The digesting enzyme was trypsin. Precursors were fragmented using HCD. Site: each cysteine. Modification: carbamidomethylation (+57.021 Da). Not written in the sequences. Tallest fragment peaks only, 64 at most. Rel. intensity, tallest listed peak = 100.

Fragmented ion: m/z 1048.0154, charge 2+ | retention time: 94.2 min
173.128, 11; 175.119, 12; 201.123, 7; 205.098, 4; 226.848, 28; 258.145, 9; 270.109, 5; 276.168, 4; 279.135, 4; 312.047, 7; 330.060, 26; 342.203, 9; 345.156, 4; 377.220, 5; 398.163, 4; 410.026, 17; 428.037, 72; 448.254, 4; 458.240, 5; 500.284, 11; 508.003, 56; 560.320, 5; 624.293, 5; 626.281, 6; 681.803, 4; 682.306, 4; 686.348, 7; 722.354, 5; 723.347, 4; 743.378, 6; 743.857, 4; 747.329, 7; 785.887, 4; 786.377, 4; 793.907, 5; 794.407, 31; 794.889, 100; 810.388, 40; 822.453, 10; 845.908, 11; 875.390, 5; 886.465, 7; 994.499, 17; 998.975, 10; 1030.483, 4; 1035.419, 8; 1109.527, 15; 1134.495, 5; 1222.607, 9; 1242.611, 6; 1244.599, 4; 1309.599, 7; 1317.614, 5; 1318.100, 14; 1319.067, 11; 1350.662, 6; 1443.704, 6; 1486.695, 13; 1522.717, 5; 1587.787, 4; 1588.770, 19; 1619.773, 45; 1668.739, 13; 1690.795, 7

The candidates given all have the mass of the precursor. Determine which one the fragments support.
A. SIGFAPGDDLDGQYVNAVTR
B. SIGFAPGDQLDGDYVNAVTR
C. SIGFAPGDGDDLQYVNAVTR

SIGFAPGDQLDGDYVNAVTR, option B.

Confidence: very strong
Ions assigned:
ion	m/z
y15	1619.773
y15 2+	810.388
y9	994.499
y10	1109.527
y1	175.119
a2	173.128
y16 2+	845.908
y7	822.453
y11	1222.607
b3	258.145
b2	201.123
y16	1690.795
internal PGDQLD	626.281
y12	1350.662
y5	560.320
y14	1522.717
b5-H2O	458.240
internal PGD	270.109
y2	276.168